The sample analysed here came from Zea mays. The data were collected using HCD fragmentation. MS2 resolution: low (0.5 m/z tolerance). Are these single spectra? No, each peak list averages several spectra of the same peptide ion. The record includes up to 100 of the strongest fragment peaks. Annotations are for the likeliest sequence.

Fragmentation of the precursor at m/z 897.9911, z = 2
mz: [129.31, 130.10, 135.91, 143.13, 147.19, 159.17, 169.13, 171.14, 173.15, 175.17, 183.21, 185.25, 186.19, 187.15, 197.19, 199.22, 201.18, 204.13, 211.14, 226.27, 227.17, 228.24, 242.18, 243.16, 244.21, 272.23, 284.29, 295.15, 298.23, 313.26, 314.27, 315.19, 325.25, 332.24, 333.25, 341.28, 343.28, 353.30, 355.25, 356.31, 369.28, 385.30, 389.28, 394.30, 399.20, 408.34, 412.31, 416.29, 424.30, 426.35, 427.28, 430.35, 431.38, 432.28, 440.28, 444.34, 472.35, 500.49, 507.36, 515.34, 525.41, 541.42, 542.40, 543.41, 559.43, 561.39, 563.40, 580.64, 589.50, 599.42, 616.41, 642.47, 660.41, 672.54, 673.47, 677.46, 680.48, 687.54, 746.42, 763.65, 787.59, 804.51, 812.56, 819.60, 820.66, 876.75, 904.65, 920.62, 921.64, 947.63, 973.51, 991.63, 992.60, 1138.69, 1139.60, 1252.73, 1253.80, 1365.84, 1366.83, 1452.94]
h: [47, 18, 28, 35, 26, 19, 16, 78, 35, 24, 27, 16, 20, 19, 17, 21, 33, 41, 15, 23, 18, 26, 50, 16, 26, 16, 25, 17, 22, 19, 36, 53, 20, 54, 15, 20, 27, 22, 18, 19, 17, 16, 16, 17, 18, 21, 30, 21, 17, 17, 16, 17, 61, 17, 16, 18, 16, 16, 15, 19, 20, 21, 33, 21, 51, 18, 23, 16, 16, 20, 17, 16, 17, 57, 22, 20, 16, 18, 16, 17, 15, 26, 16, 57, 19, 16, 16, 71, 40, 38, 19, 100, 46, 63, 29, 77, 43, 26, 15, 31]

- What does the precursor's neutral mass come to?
  Applying (m/z − 1.00728) × 2 yields 1793.968 Da.

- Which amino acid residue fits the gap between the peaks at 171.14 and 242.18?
  Taking the difference yields 71.04, in agreement with alanine (A), residue mass 71.04.

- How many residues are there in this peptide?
  17 residues in total.

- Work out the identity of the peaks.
  147.19 is y_1 +K, 204.13 is y_2 +G, 332.24 is y_3 +Q, 431.38 is y_4 +V, 559.43 is y_5 +Q, 672.54 is y_6 +L, 819.60 is y_7 +F, 920.62 is y_8 +T, 991.63 is y_9 +A, 1138.69 is y_10 +F, 1252.73 is y_11 +N, 1365.84 is y_12 +L, 1452.94 is y_13 +S, 171.14 is b_2 +VA, 242.18 is b_3 +A, 343.28 is b_4 +T, 430.35 is b_5 +S, 543.41 is b_6 +L, 804.51 is b_8 +NF, 186.19 is y_2-H2O, 314.27 is y_3-H2O, 541.42 is y_5-H2O, 542.40 is y_5-NH3, 325.25 is b_4-H2O, 412.31 is b_5-H2O, 525.41 is b_6-H2O, 143.13 is a_2, 515.34 is a_6, 315.19 is y_3-NH3 or a_4, 432.28 is y_4 isotope, 673.47 is y_6 isotope, 820.66 is y_7 isotope, 921.64 is y_8 isotope, 992.60 is y_9 isotope, 1139.60 is y_10 isotope, 1253.80 is y_11 isotope, 1366.83 is y_12 isotope

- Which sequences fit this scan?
  VAATSLNFATFLQVQGK
Confidence in the match: 99%